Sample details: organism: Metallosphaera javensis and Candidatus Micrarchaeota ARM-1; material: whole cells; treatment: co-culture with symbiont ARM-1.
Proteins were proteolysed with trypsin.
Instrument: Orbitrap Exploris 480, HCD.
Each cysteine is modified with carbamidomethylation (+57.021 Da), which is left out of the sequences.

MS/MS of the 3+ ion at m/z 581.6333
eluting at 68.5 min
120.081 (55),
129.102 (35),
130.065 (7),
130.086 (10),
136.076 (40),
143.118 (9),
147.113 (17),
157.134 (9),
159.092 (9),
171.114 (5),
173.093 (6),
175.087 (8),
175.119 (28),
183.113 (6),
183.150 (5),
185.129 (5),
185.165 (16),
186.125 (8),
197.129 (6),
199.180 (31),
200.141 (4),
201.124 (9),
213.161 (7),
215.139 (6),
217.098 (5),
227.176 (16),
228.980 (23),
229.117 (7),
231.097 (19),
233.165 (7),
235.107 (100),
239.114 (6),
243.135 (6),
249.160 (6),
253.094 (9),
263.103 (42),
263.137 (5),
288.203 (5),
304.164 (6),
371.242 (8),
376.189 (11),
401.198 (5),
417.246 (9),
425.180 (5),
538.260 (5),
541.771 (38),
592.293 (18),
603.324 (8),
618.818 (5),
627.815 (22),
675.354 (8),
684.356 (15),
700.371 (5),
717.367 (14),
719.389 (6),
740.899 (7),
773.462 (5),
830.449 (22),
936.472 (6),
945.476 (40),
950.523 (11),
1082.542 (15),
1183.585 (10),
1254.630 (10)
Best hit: DFLIATHDLNWIER, probability 0.99
Theoretical neutral mass: 1741.8788 Da | Error: -0.4 ppm | Bonds covered: 12 of 13
Ion assignments:
120.081 (55) "imm(F)",
129.102 (35) "none",
130.065 (7) "none",
130.086 (10) "none",
136.076 (40) "none",
143.118 (9) "none",
147.113 (17) "none",
157.134 (9) "internal IA-CO",
159.092 (9) "imm(W)",
171.114 (5) "none",
173.093 (6) "internal AT",
175.087 (8) "none",
175.119 (28) "y1",
183.113 (6) "none",
183.150 (5) "none",
185.129 (5) "internal IA",
185.165 (16) "none",
186.125 (8) "none",
197.129 (6) "none",
199.180 (31) "internal LI-CO",
200.141 (4) "none",
201.124 (9) "internal DL-CO",
213.161 (7) "none",
215.139 (6) "internal IE-CO",
217.098 (5) "none",
227.176 (16) "internal LI",
228.980 (23) "none",
229.117 (7) "internal DL",
231.097 (19) "none",
233.165 (7) "none",
235.107 (100) "a2",
239.114 (6) "internal TH",
243.135 (6) "internal IE",
249.160 (6) "none",
253.094 (9) "internal HD",
263.103 (42) "b2",
263.137 (5) "none",
288.203 (5) "none",
304.164 (6) "y2",
371.242 (8) "none",
376.189 (11) "b3",
401.198 (5) "none",
417.246 (9) "y3",
425.180 (5) "internal ATHD",
538.260 (5) "none",
541.771 (38) "y8++",
592.293 (18) "y9++",
603.324 (8) "y4",
618.818 (5) "none",
627.815 (22) "y10++",
675.354 (8) "y11-H2O++",
684.356 (15) "y11++",
700.371 (5) "none",
717.367 (14) "y5",
719.389 (6) "none",
740.899 (7) "y12++",
773.462 (5) "none",
830.449 (22) "y6",
936.472 (6) "none",
945.476 (40) "y7",
950.523 (11) "none",
1082.542 (15) "y8",
1183.585 (10) "y9",
1254.630 (10) "y10"